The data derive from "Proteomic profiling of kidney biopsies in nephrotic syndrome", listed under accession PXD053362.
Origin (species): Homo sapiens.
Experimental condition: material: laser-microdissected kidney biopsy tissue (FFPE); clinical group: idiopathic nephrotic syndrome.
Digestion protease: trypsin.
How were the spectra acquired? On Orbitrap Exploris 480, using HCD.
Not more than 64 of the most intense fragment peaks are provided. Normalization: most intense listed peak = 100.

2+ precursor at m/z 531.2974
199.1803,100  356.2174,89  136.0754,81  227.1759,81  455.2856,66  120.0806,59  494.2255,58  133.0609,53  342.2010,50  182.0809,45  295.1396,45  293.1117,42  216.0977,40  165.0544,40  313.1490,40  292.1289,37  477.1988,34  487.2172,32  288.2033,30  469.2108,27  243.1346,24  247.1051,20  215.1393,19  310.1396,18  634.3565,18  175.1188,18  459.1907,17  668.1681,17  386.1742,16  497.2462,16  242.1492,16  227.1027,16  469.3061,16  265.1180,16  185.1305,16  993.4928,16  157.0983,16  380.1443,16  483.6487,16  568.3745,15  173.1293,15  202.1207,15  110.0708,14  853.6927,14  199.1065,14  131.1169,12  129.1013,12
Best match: LLEVIPSQY
Confidence in the match: very strong, 99%
Matched intensity: 61%
Source protein: Peroxisomal bifunctional enzyme (EHHADH, Q08426)
Protein positions: 442-450
Organism: Homo sapiens
Precursor neutral mass: 1060.580 Da
Cleavage: one end was not made by the enzyme
Matched peaks:
  136.0754 immonium Y
  182.0809 y1
  199.1803 a2
  215.1393 int LE-CO
  216.0977 int SQ
  227.1759 b2
  243.1346 int LE
  292.1289 y2-H2O
  293.1117 y2-NH3
  295.1396 int PSQ-H2O
  310.1396 y2
  313.1490 int PSQ
  342.2010 int LEV
  356.2174 b3
  380.1443 y3-NH3
  455.2856 b4
  477.1988 y4-NH3
  494.2255 y4
  568.3745 b5